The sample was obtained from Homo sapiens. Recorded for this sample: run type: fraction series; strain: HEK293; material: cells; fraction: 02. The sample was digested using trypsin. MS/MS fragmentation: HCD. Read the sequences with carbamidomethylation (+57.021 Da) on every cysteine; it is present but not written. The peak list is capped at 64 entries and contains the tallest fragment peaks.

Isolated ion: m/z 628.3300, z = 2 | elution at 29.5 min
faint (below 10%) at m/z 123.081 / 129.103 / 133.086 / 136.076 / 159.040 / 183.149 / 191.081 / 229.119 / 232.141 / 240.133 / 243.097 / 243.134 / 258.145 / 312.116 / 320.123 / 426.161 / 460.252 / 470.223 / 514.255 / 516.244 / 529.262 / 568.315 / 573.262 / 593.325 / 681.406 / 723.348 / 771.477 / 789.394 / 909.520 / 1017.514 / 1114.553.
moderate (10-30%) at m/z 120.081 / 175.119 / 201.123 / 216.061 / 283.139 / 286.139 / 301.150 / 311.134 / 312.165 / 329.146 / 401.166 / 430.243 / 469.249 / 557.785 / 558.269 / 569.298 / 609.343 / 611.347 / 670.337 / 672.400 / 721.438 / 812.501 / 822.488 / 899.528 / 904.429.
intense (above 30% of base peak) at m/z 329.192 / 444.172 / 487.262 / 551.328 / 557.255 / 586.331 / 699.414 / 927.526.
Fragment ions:
175.12 → y1+
232.14 → y2+
329.19 → y3+
430.24 → y4+
487.26 → y5+
586.33 → y6+
699.41 → y7+
812.50 → y8+
927.53 → y9+
159.04 → b1+
216.06 → b2+
329.15 → b3+
444.17 → b4+
557.26 → b5+
670.34 → b6+
312.17 → y3-NH3+
469.25 → y5-H2O+
568.32 → y6-H2O+
569.30 → y6-NH3+
681.41 → y7-H2O+
909.52 → y9-H2O+
311.13 → b3-H2O+
312.12 → b3-NH3+
426.16 → b4-H2O+
301.15 → a3+
529.26 → a5+
201.12 → internal ID-CO
229.12 → internal ID
240.13 → internal VGT-H2O
258.15 → internal VGT
286.14 → internal GID
Hits:
1. (carb)-N(deam)GIDILVGTPGR - highly likely, 90%
Molecular formula: C53H90N16O19; Calculated monoisotopic mass: 1254.6568 Da; Explained intensity: 72%; Bond coverage: 11 of 11; Precursor neutral mass: 1254.645 Da; Order not shown by the fragments: none